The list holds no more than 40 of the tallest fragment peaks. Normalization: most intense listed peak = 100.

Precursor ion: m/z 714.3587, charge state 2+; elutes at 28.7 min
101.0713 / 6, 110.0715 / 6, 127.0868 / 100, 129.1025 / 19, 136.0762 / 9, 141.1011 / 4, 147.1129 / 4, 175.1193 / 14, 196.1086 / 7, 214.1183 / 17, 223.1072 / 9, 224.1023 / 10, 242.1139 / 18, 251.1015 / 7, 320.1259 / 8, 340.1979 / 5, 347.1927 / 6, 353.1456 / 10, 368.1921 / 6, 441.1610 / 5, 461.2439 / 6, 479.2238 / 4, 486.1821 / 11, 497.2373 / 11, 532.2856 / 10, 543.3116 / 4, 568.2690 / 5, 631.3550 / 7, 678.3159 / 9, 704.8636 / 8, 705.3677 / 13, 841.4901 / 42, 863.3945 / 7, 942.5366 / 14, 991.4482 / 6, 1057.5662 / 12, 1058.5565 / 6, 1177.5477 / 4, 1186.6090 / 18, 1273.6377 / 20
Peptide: [Carbamidomethyl]-PSEDTPLVAGSAAR, 75%
Precursor neutral mass: 1426.703 Da
Fragment matches:
101.0713 / 6 (n/a), 110.0715 / 6 (n/a), 127.0868 / 100 (a1+), 129.1025 / 19 (n/a), 136.0762 / 9 (n/a), 141.1011 / 4 (n/a), 147.1129 / 4 (n/a), 175.1193 / 14 (y1+), 196.1086 / 7 (n/a), 214.1183 / 17 (a2+), 223.1072 / 9 (n/a), 224.1023 / 10 (b2-H2O+), 242.1139 / 18 (b2+), 251.1015 / 7 (n/a), 320.1259 / 8 (n/a), 340.1979 / 5 (n/a), 347.1927 / 6 (n/a), 353.1456 / 10 (b3-H2O+), 368.1921 / 6 (n/a), 441.1610 / 5 (n/a), 461.2439 / 6 (y5+), 479.2238 / 4 (n/a), 486.1821 / 11 (b4+), 497.2373 / 11 (n/a), 532.2856 / 10 (y6+), 543.3116 / 4 (n/a), 568.2690 / 5 (n/a), 631.3550 / 7 (y7+), 678.3159 / 9 (n/a), 704.8636 / 8 (n/a), 705.3677 / 13 (n/a), 841.4901 / 42 (y9+), 863.3945 / 7 (n/a), 942.5366 / 14 (y10+), 991.4482 / 6 (n/a), 1057.5662 / 12 (y11+), 1058.5565 / 6 (n/a), 1177.5477 / 4 (n/a), 1186.6090 / 18 (y12+), 1273.6377 / 20 (y13+)

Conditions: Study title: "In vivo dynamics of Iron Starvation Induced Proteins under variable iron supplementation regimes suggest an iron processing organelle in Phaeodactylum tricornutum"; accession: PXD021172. Source organism: Phaeodactylum tricornutum. For digestion, trypsin was used. The instrument was Q Exactive Plus.